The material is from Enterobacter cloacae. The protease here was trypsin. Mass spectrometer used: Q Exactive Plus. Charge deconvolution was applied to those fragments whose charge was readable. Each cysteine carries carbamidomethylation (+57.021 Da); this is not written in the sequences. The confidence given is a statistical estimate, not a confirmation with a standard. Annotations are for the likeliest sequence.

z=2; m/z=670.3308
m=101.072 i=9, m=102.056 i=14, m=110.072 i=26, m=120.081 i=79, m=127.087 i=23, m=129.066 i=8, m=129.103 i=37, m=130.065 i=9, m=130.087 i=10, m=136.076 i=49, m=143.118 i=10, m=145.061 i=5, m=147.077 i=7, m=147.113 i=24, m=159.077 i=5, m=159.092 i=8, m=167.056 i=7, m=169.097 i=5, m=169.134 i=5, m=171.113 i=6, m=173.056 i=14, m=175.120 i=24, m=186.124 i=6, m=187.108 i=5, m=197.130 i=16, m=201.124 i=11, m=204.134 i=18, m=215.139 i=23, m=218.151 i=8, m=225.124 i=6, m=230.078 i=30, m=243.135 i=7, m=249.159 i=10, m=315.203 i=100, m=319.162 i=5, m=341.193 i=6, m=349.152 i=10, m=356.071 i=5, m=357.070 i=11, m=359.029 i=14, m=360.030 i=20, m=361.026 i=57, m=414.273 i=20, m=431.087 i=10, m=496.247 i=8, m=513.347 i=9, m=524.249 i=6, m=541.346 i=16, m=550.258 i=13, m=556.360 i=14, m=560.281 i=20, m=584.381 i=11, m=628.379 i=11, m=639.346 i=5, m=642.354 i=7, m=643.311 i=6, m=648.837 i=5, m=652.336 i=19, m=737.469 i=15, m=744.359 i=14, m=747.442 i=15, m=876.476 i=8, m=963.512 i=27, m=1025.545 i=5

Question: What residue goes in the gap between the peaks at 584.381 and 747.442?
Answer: Taking the difference yields 163.061, in agreement with tyrosine (Y), residue mass 163.063.

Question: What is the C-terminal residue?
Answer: Lysine, symbol K.

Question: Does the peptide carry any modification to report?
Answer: No reportable modification.

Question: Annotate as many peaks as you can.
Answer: y1 147.113, y2 218.151, y3 315.203, y4 414.273, y6 584.381, y7 747.442, y9 963.512, b2 173.056, b3 230.078, y1-H2O 129.103, y1-NH3 130.087, y2-NH3 201.124, a2 145.061, int. AV-CO 143.118, int. PA 169.097, int. VP-CO 169.134, int. AV 171.113, int. VP 197.130, int. GGFS 349.152, Imm-E 102.056, Imm-F 120.081, Imm-Y 136.076

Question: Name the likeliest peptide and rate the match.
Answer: {"DGGFSEYAVVPAK": "high, 99%"}

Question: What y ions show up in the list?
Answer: y1, y2, y3, y4, y6, y7 and y9.

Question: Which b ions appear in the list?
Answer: b2 and b3.